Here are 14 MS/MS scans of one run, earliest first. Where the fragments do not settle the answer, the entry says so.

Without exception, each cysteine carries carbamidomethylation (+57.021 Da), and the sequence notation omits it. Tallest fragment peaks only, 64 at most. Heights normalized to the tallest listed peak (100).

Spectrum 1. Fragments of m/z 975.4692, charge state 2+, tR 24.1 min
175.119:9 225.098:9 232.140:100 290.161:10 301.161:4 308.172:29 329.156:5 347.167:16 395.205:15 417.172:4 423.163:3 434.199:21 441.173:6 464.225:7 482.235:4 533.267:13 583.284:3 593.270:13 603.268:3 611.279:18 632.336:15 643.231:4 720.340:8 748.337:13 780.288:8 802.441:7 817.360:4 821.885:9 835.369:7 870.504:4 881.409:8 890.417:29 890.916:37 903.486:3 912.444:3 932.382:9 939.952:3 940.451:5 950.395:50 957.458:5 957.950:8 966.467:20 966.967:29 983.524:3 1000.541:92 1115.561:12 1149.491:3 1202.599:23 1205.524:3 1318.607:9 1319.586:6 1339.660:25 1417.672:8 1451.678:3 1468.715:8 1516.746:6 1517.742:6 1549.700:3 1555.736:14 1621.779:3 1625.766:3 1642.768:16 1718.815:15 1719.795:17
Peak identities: 175.119 [y1 +R], 232.140 [y2 +G], 347.167 [y3 +D], 434.199 [y4 +S], 533.267 [y5 +V], 632.336 [y6 +V], 802.441 [y8 +GI], 903.486 [y9 +T], 1000.541 [y10 +P], 1115.561 [y11 +D], 1202.599 [y12 +S], 1339.660 [y13 +H], 1468.715 [y14 +E], 1555.736 [y15 +S], 1642.768 [y16 +S], 821.885 [y16^2], 890.417 [y17^2 +H], 939.952 [y18^2 +V], 308.172 [b3 +AVH], 395.205 [b4 +S], 482.235 [b5 +S], 611.279 [b6 +E], 748.337 [b7 +H], 835.369 [b8 +S], 950.395 [b9 +D], 1205.524 [b12 +PTG], 603.268 [b12^2], 1318.607 [b13 +I], 1417.672 [b14 +V], 1516.746 [b15 +V], 329.156 [y3-H2O], 417.172 [y4-NH3], 983.524 [y10-NH3], 1451.678 [y14-NH3], 881.409 [y17-H2O^2], 290.161 [b3-H2O], 464.225 [b5-H2O], 593.270 [b6-H2O], 817.360 [b8-H2O], 932.382 [b9-H2O], 583.284 [a6], 720.340 [a7], 966.467 [p-H2O^2], 225.098 [internal HS], 441.173 [internal HSSE], 890.916 [y17^2 isotope], 940.451 [y18^2 isotope], 966.967 [p-H2O^2 isotope], 1517.742 [b15 isotope]
Ranking:
- AVHSSEHSDPTGIVVSDGR (prob. 0.99)
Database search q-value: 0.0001
Residues the ladder does not order: none

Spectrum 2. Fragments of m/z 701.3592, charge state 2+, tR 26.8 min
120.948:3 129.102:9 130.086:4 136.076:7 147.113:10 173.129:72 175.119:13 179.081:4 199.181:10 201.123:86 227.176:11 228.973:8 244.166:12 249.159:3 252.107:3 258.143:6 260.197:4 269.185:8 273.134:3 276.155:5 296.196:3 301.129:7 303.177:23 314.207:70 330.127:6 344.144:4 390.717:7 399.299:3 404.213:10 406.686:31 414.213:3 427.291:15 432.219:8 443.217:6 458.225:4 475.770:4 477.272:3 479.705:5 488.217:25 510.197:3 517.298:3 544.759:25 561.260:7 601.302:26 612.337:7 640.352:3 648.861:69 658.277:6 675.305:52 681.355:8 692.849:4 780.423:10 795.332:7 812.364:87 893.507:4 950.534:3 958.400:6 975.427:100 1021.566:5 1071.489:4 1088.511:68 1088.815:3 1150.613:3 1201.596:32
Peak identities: 175.119 [y1 +R], 303.177 [y2 +Q], 432.219 [y3 +E], 561.260 [y4 +E], 675.305 [y5 +N], 812.364 [y6 +H], 406.686 [y6^2], 975.427 [y7 +Y], 488.217 [y7^2], 1088.511 [y8 +L], 544.759 [y8^2], 1201.596 [y9 +I], 601.302 [y9^2], 201.123 [b2 +SI], 314.207 [b3 +I], 427.291 [b4 +L], 414.213 [y3-H2O], 658.277 [y5-NH3], 795.332 [y6-NH3], 958.400 [y7-NH3], 479.705 [y7-NH3^2], 1071.489 [y8-NH3], 296.196 [b3-H2O], 173.129 [a2], 399.299 [a4], 692.849 [p-NH3^2], 199.181 [internal II-CO], 227.176 [internal II], 252.107 [internal HN], 273.134 [internal YH-CO], 301.129 [internal YH], 510.197 [internal HNEE], 136.076 [imm Y]
Ranking:
- SIILYHNEEQR (prob. 0.99)
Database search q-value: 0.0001
Residues the ladder does not order: S1-I2

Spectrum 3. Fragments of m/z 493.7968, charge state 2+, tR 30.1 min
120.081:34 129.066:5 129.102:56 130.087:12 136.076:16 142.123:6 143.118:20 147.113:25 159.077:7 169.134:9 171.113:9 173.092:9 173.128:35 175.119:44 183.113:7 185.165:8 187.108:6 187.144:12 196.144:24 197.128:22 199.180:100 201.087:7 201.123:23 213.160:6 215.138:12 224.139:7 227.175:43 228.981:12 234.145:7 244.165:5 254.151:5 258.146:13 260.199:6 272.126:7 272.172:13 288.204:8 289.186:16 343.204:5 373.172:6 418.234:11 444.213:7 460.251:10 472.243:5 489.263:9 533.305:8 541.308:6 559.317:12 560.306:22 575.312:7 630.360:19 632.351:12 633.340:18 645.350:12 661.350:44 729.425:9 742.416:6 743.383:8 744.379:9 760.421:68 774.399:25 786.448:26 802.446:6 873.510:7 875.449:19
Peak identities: 147.113 [y1 +K], 289.186 [y3 +AA], 418.234 [y4 +E], 489.263 [y5 +A], 560.306 [y6 +A], 661.350 [y7 +T], 760.421 [y8 +V], 873.510 [y9 +I], 227.175 [b2 +LI], 129.102 [y1-H2O], 130.087 [y1-NH3], 201.123 [y2-NH3], 472.243 [y5-NH3], 742.416 [y8-H2O], 199.180 [a2], 272.126 [internal AAE], 373.172 [internal TAAE]
Ranking:
- LIVTAAEAAK (prob. 0.99)
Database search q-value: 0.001
Residues the ladder does not order: none

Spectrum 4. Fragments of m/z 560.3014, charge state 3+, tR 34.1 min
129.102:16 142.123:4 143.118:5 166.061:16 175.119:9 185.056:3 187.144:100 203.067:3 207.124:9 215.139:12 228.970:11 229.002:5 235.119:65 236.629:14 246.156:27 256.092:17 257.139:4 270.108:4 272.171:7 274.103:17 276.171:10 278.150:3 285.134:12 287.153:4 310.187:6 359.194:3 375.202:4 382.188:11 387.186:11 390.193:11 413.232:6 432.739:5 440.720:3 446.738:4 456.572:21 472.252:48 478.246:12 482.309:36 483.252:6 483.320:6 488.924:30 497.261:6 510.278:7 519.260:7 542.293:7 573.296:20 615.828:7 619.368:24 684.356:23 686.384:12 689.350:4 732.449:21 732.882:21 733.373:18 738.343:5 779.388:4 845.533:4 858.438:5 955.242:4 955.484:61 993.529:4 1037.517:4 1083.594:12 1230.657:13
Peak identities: 175.119 [y1 +R], 246.156 [y2 +A], 375.202 [y3 +E], 472.252 [y4 +P], 236.629 [y4^2], 573.296 [y5 +T], 287.153 [y5^2], 686.384 [y6 +I], 858.438 [y8 +GD], 955.484 [y9 +P], 478.246 [y9^2], 542.293 [y10^2 +K], 1230.657 [y11 +F], 615.828 [y11^2], 684.356 [y12^2 +H], 456.572 [y12^3], 732.882 [y13^2 +P], 488.924 [y13^3], 215.139 [b2 +TL], 497.261 [b9^2], 278.150 [y5-H2O^2], 187.144 [a2], 207.124 [internal PH-CO], 235.119 [internal PH], 257.139 [internal HF-CO], 270.108 [internal PGD], 276.171 [internal FK], 285.134 [internal HF], 382.188 [internal PHF], 387.186 [internal GDIT], 413.232 [internal HFK]
Ranking:
- TLPHFKPGDITPEAR (prob. 0.99)
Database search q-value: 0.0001
Residues the ladder does not order: T1-L2, G8-D9

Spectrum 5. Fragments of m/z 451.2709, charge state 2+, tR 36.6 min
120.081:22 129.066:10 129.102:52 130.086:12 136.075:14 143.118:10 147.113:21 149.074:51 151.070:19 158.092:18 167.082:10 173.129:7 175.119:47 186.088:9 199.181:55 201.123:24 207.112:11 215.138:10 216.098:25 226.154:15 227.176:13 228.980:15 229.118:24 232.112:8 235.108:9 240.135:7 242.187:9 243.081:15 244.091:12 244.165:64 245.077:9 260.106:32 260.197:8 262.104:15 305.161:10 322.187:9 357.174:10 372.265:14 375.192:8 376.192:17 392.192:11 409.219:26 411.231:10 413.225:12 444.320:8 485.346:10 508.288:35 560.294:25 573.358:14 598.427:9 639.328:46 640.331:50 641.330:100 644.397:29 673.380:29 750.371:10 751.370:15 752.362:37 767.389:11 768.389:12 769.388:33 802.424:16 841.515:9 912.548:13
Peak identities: 147.113 [y1 +K], 260.197 [y2 +L], 444.320 [y4 +IA], 573.358 [y5 +E], 129.102 [y1-H2O], 130.086 [y1-NH3], 242.187 [y2-H2O]
Ranking:
- KAEEIALK (prob. 0.85)
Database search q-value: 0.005
Residues the ladder does not order: K1-E3, I5-A6
Apparently also in the isolation window: MQMVSFR [z=2] - 175.119 [y1], 260.106 [b2], 322.187 [y2], 409.219 [y3], 508.288 [y4], 639.328 [y5], 767.389 [y6]

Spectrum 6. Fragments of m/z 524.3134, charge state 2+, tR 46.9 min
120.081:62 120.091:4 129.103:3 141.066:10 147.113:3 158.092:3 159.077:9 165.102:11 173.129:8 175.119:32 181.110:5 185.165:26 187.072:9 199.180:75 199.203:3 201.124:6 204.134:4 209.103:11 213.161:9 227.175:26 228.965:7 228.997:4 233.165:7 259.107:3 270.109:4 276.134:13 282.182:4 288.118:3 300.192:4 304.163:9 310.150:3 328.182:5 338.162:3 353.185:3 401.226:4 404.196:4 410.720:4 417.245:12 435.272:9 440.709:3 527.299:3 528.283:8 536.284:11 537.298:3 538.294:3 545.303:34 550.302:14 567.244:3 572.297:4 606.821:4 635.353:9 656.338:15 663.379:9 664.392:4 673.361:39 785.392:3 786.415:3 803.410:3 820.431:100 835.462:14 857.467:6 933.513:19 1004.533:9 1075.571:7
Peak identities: 147.113 [y1 +K], 204.134 [y2 +G], 536.284 [y5 +GFQ], 635.353 [y6 +V], 835.462 [y8 +SL], 213.161 [b2 +LV], 300.192 [b3 +S], 129.103 [y1-H2O], 282.182 [b3-H2O], 185.165 [a2], 120.081 [imm F]
Ranking:
- LVSLVGFQGK (prob. 0.98)
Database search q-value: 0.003
Residues the ladder does not order: L1-V2, G6-Q8

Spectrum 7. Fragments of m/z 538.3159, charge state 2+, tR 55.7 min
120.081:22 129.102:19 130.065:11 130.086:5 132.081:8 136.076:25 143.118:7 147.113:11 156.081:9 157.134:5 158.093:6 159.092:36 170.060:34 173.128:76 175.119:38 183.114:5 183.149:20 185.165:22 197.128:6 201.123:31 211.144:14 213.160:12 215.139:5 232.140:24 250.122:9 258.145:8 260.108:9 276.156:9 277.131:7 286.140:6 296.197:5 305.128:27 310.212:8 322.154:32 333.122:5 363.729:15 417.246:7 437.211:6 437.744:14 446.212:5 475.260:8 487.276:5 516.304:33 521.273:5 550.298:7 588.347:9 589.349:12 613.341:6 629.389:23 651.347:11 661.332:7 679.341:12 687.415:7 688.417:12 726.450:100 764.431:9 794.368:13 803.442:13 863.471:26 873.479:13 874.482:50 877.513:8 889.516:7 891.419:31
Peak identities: 175.119 [y1 +R], 232.140 [y2 +G], 863.471 [y9], 213.160 [b2 +VL], 158.093 [y1-NH3], 185.165 [a2], 120.081 [imm F]
Ranking:
- VLSFIGGLGGR (prob. 0.90)
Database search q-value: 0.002
Residues the ladder does not order: V1-L2, S3-G9
Apparently also in the isolation window: WPDELFDR [z=2] - 437.211 [y3], 550.298 [y4], 679.341 [y5], 794.368 [y6], 891.419 [y7]

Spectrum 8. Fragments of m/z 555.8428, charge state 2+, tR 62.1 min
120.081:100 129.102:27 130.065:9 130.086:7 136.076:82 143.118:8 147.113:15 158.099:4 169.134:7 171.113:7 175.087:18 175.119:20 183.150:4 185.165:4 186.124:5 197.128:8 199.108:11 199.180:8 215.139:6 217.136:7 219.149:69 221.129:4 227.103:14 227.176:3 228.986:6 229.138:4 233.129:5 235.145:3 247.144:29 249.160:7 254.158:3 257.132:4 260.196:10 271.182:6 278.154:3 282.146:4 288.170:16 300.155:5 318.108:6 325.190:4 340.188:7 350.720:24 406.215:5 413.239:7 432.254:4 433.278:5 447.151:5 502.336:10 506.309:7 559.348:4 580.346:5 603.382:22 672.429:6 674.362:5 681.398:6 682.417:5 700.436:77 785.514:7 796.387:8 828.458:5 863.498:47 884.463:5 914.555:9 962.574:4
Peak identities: 147.113 [y1 +K], 260.196 [y2 +I], 559.348 [y5 +ALD], 672.429 [y6 +L], 785.514 [y7 +I], 914.555 [y8 +E], 506.309 [y9^2 +P], 197.128 [b2 +VP], 129.102 [y1-H2O], 130.086 [y1-NH3], 169.134 [a2]
Ranking:
- VPEILALDIK (prob. 0.90)
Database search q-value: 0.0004
Residues the ladder does not order: A6-D8

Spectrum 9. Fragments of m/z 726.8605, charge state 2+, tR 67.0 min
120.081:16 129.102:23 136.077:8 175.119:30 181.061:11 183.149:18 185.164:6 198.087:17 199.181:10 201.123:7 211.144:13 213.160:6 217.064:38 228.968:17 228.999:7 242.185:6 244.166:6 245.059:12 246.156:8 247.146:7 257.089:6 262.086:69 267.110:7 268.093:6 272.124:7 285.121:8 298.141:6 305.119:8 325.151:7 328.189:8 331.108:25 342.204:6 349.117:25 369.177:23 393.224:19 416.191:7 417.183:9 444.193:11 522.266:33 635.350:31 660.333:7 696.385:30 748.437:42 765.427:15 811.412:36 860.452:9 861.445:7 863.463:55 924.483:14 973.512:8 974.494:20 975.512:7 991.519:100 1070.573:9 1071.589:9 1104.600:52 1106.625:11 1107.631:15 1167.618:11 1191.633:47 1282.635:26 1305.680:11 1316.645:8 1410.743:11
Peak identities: 175.119 [y1 +R], 246.156 [y2 +A], 393.224 [y3 +F], 522.266 [y4 +E], 635.350 [y5 +I], 748.437 [y6 +L], 863.463 [y7 +D], 991.519 [y8 +Q], 1104.600 [y9 +I], 1191.633 [y10 +S], 1305.680 [y11 +N], 262.086 [b2 +M(ox)N], 349.117 [b3 +S], 973.512 [y8-H2O], 974.494 [y8-NH3], 198.087 [b2-CH4SO], 245.059 [b2-NH3], 285.121 [b3-CH4SO], 331.108 [b3-H2O], 444.193 [b4-H2O], 201.123 [internal SI], 342.204 [internal DLI], 120.081 [imm F]
Ranking:
- M(ox)NSIQDLIEFAR (prob. 0.99)
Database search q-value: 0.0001
Residues the ladder does not order: none

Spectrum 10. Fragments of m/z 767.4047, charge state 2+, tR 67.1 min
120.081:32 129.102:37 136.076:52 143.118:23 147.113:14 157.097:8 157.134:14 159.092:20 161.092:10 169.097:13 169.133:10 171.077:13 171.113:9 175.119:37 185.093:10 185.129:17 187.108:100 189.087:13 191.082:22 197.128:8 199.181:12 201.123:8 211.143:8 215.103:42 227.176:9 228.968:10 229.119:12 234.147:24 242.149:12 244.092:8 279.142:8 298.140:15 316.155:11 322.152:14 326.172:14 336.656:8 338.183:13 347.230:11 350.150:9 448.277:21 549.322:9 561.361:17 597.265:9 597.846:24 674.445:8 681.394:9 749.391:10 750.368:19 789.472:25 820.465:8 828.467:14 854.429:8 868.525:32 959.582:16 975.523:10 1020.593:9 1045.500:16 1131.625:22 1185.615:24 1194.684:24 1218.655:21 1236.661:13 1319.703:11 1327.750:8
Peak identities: 147.113 [y1 +K], 234.147 [y2 +S], 347.230 [y3 +I], 448.277 [y4 +T], 561.361 [y5 +L], 674.445 [y6 +I], 789.472 [y7 +D], 959.582 [y9 +GI], 1131.625 [y11 +GD], 1218.655 [y12 +S], 1319.703 [y13 +T], 215.103 [b2 +DV], 129.102 [y1-H2O], 298.140 [b3-H2O], 187.108 [a2]
Ranking:
- DVTSGDGIDILTISK (prob. 0.99)
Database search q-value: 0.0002
Residues the ladder does not order: D1-V2, G5-D6, G7-I8

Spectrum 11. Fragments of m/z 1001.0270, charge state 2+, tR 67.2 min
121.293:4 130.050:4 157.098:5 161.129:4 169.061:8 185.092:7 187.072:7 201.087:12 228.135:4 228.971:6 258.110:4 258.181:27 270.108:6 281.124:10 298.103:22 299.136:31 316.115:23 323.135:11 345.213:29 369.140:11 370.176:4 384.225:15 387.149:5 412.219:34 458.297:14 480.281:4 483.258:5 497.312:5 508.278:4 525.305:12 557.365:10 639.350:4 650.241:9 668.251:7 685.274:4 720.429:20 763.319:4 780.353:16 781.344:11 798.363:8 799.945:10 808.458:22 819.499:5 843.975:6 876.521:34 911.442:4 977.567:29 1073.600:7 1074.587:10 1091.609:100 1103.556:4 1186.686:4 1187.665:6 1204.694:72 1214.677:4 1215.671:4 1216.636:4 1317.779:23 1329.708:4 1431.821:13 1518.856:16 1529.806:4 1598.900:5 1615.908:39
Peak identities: 1103.556 [y10], 1216.636 [y11 +L], 1329.708 [y12 +I]
Ranking:
- NVDMLVILHDNGVYGLTK (prob. 0.60)

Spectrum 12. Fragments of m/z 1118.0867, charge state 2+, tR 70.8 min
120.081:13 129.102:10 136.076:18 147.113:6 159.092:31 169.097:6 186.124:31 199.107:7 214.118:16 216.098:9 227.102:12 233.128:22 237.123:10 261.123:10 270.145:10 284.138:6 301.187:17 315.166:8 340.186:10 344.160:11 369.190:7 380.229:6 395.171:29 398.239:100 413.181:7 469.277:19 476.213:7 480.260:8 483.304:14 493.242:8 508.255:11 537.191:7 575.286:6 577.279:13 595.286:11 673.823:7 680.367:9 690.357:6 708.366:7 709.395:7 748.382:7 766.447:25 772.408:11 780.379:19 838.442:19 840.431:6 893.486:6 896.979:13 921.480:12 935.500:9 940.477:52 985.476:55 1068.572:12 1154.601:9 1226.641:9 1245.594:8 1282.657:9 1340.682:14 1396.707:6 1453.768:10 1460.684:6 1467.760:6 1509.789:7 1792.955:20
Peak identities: 147.113 [y1 +K], 301.187 [y3 +PG], 398.239 [y4 +P], 469.277 [y5 +A], 766.447 [y8 +PTV], 1154.601 [y12], 1282.657 [y13 +Q], 1509.789 [y15 +NI], 227.102 [b2 +EP], 413.181 [b3 +W], 840.431 [b7], 129.102 [y1-H2O], 186.124 [y2-H2O], 380.229 [y4-H2O], 395.171 [b3-H2O], 508.255 [b4-H2O], 595.286 [b5-H2O], 708.366 [b6-H2O], 935.500 [b8-H2O], 199.107 [a2], 315.166 [internal SIN], 159.092 [imm W]
Ranking:
- EPWLSINIQSSVDPTVAPPGK (prob. 0.99)
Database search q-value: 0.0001
Residues the ladder does not order: E1-P2, L4-I6, S10-D13, P14-V16, P19-G20

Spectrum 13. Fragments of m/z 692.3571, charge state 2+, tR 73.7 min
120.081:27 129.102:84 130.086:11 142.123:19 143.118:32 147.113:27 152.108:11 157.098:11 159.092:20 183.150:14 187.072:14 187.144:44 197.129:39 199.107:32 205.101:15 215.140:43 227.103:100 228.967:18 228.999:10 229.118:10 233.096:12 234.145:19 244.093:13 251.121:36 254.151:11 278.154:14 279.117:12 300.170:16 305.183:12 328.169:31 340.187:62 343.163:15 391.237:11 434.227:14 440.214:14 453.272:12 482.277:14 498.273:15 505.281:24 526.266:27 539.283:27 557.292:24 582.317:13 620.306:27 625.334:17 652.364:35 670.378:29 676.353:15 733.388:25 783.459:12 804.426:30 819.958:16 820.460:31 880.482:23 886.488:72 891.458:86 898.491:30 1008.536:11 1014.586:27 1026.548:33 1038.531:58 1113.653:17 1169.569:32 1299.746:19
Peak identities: 147.113 [y1 +K], 278.154 [y2 +M], 391.237 [y3 +L], 505.281 [y4 +N], 620.306 [y5 +D], 733.388 [y6 +I], 804.426 [y7 +A], 891.458 [y8 +S], 1038.531 [y9 +F], 1169.569 [y10 +M], 215.140 [b2 +LT], 129.102 [y1-H2O], 130.086 [y1-NH3], 197.129 [b2-H2O], 328.169 [b3-H2O], 187.144 [a2], 343.163 [internal IDN], 120.081 [imm F]
Ranking:
- LTMFSAIDNLMK (prob. 0.99)
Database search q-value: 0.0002
Residues the ladder does not order: L1-T2
Apparently also in the isolation window: EGEKILIDAGVPEIWVKPLLEEASK [z=4] - 187.072 [b2], 234.145 [y2], 305.183 [y3], 434.227 [y4], 557.292 [b5], 670.378 [b6], 676.353 [y6], 783.459 [b7], 886.488 [y8], 898.491 [b8], 1014.586 [y9], 1026.548 [b10], 1113.653 [y10]

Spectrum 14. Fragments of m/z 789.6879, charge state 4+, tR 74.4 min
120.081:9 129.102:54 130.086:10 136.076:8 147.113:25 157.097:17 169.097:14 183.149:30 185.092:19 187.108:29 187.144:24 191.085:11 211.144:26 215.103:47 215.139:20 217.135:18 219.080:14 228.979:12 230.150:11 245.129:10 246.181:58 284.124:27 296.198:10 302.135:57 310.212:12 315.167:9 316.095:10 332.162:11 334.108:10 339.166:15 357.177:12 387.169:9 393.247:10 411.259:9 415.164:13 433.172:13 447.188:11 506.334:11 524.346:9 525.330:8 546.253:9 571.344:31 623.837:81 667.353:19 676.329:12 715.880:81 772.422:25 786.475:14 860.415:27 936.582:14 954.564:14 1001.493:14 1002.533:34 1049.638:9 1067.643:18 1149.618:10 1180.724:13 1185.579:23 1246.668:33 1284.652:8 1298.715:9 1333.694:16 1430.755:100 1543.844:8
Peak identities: 147.113 [y1 +K], 246.181 [y2 +V], 571.344 [y5 +PID], 786.475 [y7 +SK], 1002.533 [y9 +SE], 1149.618 [y10 +F], 1246.668 [y11 +P], 623.837 [y11^2], 1333.694 [y12 +S], 667.353 [y12^2], 1430.755 [y13 +P], 715.880 [y13^2], 1543.844 [y14 +I], 772.422 [y14^2], 215.103 [b2 +VD], 302.135 [b3 +S], 433.172 [b4 +M], 546.253 [b5 +I], 860.415 [b8 +SNL], 129.102 [y1-H2O], 130.086 [y1-NH3], 284.124 [b3-H2O], 415.164 [b4-H2O], 187.108 [a2], 157.097 [internal PS-CO], 183.149 [internal PL-CO], 185.092 [internal PS], 187.144 [internal LT-CO], 191.085 [internal SM-CO], 211.144 [internal PL], 215.139 [internal LT], 217.135 [internal PF-CO], 219.080 [internal SM], 230.150 [internal TK], 245.129 [internal PF], 310.212 [internal PLV], 315.167 [internal ISN], 316.095 [internal DSM-H2O], 332.162 [internal SMI], 334.108 [internal DSM], 411.259 [internal PLVT], 447.188 [internal DSMI], 524.346 [internal PLVTI], 676.329 [internal PFSESK], 120.081 [imm F]
Ranking:
- VDSMISNLTKPLVTIIPSPFSESKPIDVK (prob. 0.99)
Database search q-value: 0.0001
Residues the ladder does not order: V1-D2, S6-L8, T9-I15, S21-E22, S23-K24, P25-D27

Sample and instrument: The digest was prepared with trypsin. The instrument was Orbitrap Exploris 480, and the fragmentation method was HCD.